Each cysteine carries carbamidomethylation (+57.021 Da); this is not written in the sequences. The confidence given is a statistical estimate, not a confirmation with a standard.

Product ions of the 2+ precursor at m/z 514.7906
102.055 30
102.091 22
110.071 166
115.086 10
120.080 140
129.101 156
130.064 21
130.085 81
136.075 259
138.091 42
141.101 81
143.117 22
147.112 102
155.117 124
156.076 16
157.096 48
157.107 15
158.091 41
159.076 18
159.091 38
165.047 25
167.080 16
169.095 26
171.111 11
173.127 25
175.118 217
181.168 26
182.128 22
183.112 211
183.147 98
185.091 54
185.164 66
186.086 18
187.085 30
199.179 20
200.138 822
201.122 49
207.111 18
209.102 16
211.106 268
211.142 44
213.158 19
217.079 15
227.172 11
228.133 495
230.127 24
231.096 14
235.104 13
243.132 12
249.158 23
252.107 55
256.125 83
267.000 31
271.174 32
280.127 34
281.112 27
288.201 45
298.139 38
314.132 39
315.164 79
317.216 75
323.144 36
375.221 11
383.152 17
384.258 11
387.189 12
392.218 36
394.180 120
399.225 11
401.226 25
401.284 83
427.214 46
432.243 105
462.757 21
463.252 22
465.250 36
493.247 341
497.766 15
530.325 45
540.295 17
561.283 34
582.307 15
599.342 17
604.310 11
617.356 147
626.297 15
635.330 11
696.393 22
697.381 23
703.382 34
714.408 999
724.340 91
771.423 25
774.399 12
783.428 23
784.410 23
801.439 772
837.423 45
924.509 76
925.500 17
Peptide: NLSPSELLR, 99%
Mods: none
Formula: C44H77N13O15
Theoretical neutral mass: 1027.5662 Da
Mass error: +0.4 ppm
Explained intensity: 62%
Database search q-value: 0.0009
Protein match: ACT domain-containing protein (DASC09_053810, A0AAV5QU45)
Location: 206-214
Annotation:
imm(E): 102.06
internal SP-CO: 157.10
y1-H2O: 157.11
y1-NH3: 158.09
internal SP-H2O: 167.08
internal LS-CO: 173.13
y1: 175.12
internal LS-H2O: 183.11
internal SP: 185.09
internal LL-CO: 199.18
a2: 200.14
internal LS: 201.12
b2-NH3: 211.11
internal SE: 217.08
internal LL: 227.17
b2: 228.13
internal EL: 243.13
y2-NH3: 271.17
y2: 288.20
b3-NH3: 298.14
internal PSE: 314.13
b3: 315.16
y3-NH3: 384.26
y7-H2O++: 392.22
y7++: 401.23
y3: 401.28
internal PSEL: 427.21
y4: 530.33
internal PSELL: 540.30
y5-H2O: 599.34
y5: 617.36
y6-H2O: 696.39
y6-NH3: 697.38
y6: 714.41
b7-NH3: 724.34
y7-H2O: 783.43
y7-NH3: 784.41
y7: 801.44
b8-NH3: 837.42

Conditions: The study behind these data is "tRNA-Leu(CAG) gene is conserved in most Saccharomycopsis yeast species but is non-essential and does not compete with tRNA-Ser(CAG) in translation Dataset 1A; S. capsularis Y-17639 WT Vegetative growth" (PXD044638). Sample species: Saccharomycopsis capsularis. The sample: strain: NRRL Y-17639; genotype: wild type; material: cells; medium: YPD agar; time: vegetative growth, 3 days. Proteins were digested with trypsin. MS/MS acquired on Q Exactive. The software merged each recognised isotope cluster into one peak at charge 1.